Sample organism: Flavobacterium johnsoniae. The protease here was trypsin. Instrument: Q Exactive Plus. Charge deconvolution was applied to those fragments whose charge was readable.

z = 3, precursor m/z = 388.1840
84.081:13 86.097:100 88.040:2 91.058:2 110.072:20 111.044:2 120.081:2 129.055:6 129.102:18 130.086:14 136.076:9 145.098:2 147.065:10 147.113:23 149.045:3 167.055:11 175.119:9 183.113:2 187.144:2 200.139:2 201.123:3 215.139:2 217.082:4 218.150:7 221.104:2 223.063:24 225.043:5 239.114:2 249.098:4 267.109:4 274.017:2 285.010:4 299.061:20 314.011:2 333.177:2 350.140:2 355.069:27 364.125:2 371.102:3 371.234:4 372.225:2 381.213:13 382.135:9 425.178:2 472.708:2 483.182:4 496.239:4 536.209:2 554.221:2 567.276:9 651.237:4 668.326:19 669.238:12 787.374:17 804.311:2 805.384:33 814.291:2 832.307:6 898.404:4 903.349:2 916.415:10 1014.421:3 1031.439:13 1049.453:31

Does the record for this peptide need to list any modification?
Modifications to report: none.

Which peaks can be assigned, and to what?
ion	m/z
y1+	147.11
y2+	218.15
y3+	381.21
y4+	496.24
y5+	567.28
y6+	668.33
y7+	805.38
y9+	1049.45
y1-H2O+	129.10
y1-NH3+	130.09
y2-H2O+	200.14
y7-H2O+	787.37
y8-H2O+	916.42
y9-H2O+	1031.44
a2+	201.12
HT-H2O internal	221.10
HT internal	239.11
EH-H2O internal	249.10
EH internal	267.11
DEH-H2O internal	364.13
DEH internal	382.14
HTAD internal	425.18
DEHT internal	483.18
immonium K-NH3	84.08
immonium L/I	86.10
immonium D	88.04
immonium H	110.07
immonium Y	136.08

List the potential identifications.
1. IDEHTADYAK	99%

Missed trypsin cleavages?
Missed sites: 0.

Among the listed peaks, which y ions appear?
y1, y2, y3, y4, y5, y6, y7 and y9.